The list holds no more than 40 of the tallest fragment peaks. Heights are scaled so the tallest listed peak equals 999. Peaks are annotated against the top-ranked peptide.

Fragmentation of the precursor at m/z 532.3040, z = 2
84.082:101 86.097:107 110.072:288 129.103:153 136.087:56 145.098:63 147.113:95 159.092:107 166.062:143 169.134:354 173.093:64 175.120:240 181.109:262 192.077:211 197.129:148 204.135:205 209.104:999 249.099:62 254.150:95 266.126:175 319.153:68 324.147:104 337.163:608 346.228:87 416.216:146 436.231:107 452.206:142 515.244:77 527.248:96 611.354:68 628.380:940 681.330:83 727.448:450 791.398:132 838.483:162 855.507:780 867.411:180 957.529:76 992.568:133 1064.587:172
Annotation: 86.10 = immonium L/I | 110.07 = immonium H | 169.13 = internal VP-CO | 175.12 = y(1) | 181.11 = a(2) | 197.13 = internal VP | 209.10 = b(2) | 266.13 = internal HQ | 319.15 = b(3)-H2O | 337.16 = b(3) | 436.23 = b(4) | 611.35 = y(6)-NH3 | 628.38 = y(6) | 727.45 = y(7) | 838.48 = y(8)-NH3 | 855.51 = y(8) | 992.57 = y(9)
Assignment: AHQVPLSGVR [firm]
Theoretical neutral mass: 1062.5934 Da
Explained intensity: 69%
Bonds covered: 5 of 9
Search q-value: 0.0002
Protein: Probable phosphoketolase (xfp, A0ABY3YVD1)
Protein positions: 306-315
Species: Streptomyces rimosus
Neutral mass: 1062.593 Da

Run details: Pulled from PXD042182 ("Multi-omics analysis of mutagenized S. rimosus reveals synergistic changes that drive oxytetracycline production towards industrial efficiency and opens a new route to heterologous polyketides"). Organism: Streptomyces rimosus subsp. rimosus. The protease here was trypsin. Source instrument: Q Exactive HF. Where isotope peaks gave a fragment's charge, it was converted to its singly charged m/z.